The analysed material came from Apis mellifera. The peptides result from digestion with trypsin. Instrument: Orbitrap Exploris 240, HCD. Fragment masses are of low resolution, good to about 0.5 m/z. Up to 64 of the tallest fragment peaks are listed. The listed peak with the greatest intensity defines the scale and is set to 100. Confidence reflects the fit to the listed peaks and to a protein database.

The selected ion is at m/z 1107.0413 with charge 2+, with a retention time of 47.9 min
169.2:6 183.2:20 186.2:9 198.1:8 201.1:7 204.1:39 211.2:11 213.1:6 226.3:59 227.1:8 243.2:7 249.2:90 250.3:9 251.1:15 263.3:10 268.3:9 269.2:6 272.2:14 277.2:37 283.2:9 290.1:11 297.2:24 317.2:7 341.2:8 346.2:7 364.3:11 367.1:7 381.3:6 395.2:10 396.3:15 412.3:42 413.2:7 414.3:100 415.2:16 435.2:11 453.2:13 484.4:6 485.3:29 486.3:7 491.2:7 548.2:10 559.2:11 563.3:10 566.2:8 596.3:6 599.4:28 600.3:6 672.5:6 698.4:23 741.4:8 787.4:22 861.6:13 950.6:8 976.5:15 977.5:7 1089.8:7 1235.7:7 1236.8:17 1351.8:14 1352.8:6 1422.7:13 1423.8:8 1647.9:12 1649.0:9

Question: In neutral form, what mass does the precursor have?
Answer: 2212.068 Da, the result of (m/z minus 1.00728) times 2.

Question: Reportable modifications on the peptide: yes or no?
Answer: None to report.

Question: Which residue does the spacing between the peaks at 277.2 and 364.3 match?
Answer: The residue mass of serine (S) is 87.0, which matches the gap of 87.1.

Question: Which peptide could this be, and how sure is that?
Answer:
1) LYSSDPQADFLDYVNAPIGK, probability 99%

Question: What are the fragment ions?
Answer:
186.2: y2-H2O
204.1: y2
249.2: a2
277.2: b2
317.2: y3
346.2: b3-H2O
364.3: b3
396.3: y4-H2O
414.3: y4
415.2: y4 isotope
485.3: y5
486.3: y5 isotope
548.2: b5-H2O
566.2: b5
599.4: y6
600.3: y6 isotope
698.4: y7
861.6: y8
976.5: y9
1089.8: y10
1236.8: y11
1351.8: y12
1422.7: y13
1423.8: y13 isotope
1647.9: y15
1649.0: y15 isotope